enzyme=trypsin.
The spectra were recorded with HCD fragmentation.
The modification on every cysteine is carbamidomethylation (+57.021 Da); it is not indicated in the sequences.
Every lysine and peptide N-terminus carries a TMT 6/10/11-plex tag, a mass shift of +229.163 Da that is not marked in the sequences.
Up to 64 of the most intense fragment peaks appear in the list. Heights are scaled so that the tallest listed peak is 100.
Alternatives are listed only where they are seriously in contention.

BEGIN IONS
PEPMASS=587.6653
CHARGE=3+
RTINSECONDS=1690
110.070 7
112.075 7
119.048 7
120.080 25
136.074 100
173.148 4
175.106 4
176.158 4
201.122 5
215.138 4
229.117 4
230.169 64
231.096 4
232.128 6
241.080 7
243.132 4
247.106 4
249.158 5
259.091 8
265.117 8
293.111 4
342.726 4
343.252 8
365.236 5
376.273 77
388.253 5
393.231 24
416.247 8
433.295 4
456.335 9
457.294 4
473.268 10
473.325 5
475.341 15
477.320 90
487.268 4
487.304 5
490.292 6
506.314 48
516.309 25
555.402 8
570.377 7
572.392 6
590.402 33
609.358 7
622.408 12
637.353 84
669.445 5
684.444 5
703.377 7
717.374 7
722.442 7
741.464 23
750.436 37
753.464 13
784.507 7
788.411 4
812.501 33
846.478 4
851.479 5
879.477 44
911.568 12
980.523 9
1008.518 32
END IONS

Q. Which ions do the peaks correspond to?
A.
136.074 → Imm-Y
215.138 → LT internal
230.169 → whole tag
231.096 → EE-CO internal
241.080 → EE-H2O internal
243.132 → IE internal
259.091 → EE internal
265.117 → EY-CO internal
293.111 → EY internal
365.236 → a1
376.273 → y1
393.231 → b1
477.320 → y2
506.314 → b2
572.392 → y3-H2O
590.402 → y3
609.358 → a3
637.353 → b3
722.442 → a4
750.436 → b4
753.464 → y4
851.479 → a5
879.477 → b5
980.523 → a6
1008.518 → b6

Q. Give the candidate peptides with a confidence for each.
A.
1. YLMIEEYLTK (confident, 99%)